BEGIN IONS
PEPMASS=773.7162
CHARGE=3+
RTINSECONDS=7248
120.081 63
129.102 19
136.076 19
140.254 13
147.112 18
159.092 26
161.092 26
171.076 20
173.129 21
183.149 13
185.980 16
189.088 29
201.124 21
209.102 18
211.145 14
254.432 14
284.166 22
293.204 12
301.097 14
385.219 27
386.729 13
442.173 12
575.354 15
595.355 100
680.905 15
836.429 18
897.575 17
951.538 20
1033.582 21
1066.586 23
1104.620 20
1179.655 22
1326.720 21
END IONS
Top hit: TSLSSGDMDVFLDGWLPLTHK
Assignment confidence: 90%
PTMs: none; Chemical formula: C104H159N25O33S; Explained intensity: 64%; Bond coverage: 8 of 20; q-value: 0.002; Precursor neutral mass: 2318.127 Da; Specificity: one end was not made by the enzyme
Fragment matches: 120.08 = imm F, 129.10 = y_1-H2O, 147.11 = y_1, 159.09 = imm W, 161.09 = a_2, 171.08 = b_2-H2O, 173.13 = SL-CO internal, 183.15 = LP-CO internal, 189.09 = b_2, 201.12 = SL internal, 211.15 = LP internal, 385.22 = y_3, 595.36 = y_5, 836.43 = y_14++, 951.54 = y_8, 1179.66 = y_10, 1326.72 = y_11

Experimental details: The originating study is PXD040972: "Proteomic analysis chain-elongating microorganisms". Sample conditions: organism: Clostridium kluyveri-dominated enrichment culture; material: cell pellet; medium: mineral medium. Enzyme used for proteolysis: trypsin. Spectra were recorded on Q Exactive using HCD fragmentation.